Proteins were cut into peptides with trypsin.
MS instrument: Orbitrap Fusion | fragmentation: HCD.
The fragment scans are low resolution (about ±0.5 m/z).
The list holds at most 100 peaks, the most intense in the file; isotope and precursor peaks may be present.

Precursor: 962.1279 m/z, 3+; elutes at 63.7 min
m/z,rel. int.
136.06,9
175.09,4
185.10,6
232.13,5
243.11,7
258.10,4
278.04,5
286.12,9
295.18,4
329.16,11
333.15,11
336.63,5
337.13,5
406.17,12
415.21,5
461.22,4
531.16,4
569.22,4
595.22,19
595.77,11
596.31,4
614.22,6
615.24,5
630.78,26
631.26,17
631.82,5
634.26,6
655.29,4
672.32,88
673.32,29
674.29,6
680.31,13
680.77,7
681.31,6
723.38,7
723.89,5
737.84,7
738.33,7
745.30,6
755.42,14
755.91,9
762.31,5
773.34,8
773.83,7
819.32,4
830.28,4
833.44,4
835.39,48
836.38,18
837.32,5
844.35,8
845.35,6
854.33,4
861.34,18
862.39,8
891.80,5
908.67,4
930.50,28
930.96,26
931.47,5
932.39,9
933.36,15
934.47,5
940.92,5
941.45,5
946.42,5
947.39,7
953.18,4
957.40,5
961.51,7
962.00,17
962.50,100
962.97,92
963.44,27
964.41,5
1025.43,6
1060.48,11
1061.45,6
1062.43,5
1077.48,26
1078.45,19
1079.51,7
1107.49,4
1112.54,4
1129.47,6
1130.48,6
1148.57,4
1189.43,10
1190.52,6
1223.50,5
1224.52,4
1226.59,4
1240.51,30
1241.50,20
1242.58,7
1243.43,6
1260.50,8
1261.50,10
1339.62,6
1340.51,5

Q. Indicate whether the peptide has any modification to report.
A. No.

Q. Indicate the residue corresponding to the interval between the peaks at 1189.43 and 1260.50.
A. It works out to 71.07, which fits alanine (A) (residue mass 71.04).

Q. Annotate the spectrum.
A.
136.06,imm Y
175.09,y1
185.10,b2
232.13,y2
333.15,y3
336.63,y7^2
461.22,y5
595.22,b11^2
630.78,b12^2
634.26,b6
655.29,y7-NH3
672.32,y7
673.32,y7 iso1
680.31,b13^2
737.84,b14^2
745.30,b7-NH3
762.31,b7
773.34,b15^2
835.39,y8
836.38,y8 iso1
844.35,b8-NH3
861.34,b8
862.39,b8 iso1
932.39,b9
946.42,y9-NH3
1025.43,b19^2
1060.48,b10
1061.45,b10 iso1
1077.48,y10
1078.45,y10 iso1
1189.43,b11
1190.52,b11 iso1
1223.50,y11-NH3
1224.52,y11-NH3 iso1
1240.51,y11
1241.50,y11 iso1
1260.50,b12
1339.62,y12
1340.51,y12 iso1

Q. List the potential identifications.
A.
1) LAGNYDQVAQEAVDAVYNQYPNGATGR (0.99)

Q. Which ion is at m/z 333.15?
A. The peak at m/z 333.15 is the ion y3, which here means the last 3 residues (TGR), charge 1+.